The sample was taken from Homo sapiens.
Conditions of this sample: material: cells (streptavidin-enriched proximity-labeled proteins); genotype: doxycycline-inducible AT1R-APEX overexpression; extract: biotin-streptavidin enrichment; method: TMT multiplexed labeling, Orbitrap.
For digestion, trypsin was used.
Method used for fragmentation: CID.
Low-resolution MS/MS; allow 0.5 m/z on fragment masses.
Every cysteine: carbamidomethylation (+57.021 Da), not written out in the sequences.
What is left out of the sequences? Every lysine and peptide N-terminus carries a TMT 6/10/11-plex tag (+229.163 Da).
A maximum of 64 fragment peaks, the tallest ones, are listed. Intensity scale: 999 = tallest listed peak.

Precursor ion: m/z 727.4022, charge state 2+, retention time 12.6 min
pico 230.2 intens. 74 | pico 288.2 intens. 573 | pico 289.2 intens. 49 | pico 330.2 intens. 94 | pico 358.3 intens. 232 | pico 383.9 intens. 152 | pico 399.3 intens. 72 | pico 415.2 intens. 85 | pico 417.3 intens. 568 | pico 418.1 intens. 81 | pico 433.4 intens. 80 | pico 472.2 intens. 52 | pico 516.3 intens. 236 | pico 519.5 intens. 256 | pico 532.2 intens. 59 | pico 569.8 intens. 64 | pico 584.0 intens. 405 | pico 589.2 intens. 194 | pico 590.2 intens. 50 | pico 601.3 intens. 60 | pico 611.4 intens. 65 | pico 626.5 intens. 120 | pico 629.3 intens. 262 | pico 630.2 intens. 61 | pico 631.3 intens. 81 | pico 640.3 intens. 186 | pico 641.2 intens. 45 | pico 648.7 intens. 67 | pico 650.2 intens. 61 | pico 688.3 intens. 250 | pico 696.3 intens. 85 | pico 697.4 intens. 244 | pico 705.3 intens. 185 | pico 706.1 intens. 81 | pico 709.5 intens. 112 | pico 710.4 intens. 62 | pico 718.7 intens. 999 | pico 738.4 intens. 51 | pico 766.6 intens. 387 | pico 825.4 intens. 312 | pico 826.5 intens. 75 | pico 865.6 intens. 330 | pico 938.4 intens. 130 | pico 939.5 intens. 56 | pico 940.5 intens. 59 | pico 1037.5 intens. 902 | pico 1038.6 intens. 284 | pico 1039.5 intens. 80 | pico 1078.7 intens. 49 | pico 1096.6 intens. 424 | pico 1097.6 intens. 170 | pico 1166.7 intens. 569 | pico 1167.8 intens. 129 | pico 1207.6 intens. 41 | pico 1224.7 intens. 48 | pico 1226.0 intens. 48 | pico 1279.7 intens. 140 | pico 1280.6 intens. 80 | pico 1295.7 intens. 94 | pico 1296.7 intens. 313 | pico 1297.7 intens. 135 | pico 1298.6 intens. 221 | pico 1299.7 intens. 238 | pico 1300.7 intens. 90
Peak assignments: [(288.2, "y2"), (417.3, "y3"), (532.2, "y4"), (589.2, "y5"), (688.3, "y6"), (825.4, "y7"), (938.4, "y8"), (1039.5, "y9"), (1096.6, "y10"), (358.3, "b1"), (415.2, "b2"), (516.3, "b3"), (629.3, "b4"), (766.6, "b5"), (383.9, "b5^2+"), (865.6, "b6"), (433.4, "b6^2+"), (1037.5, "b8"), (519.5, "b8^2+"), (1166.7, "b9"), (584.0, "b9^2+"), (1279.7, "b10"), (640.3, "b10^2+"), (399.3, "y3-18"), (1078.7, "y10-18"), (611.4, "b4-18"), (330.2, "a1"), (601.3, "a4"), (738.4, "a5"), (718.7, "precursor-18^2+"), (418.1, "y3 isotope"), (590.2, "y5 isotope"), (630.2, "b4 isotope"), (826.5, "y7 isotope"), (939.5, "y8 isotope"), (1038.6, "b8 isotope"), (1097.6, "y10 isotope"), (1167.8, "b9 isotope"), (1280.6, "b10 isotope")]
Interpretation: QGTLHVGDEIR
Confidence: 99%
Molecular formula: C59[13C]4H105N18[15N]O20 | Error: +0.7 ppm | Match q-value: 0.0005 | Organism: Homo sapiens | Measured neutral mass: 1452.790 Da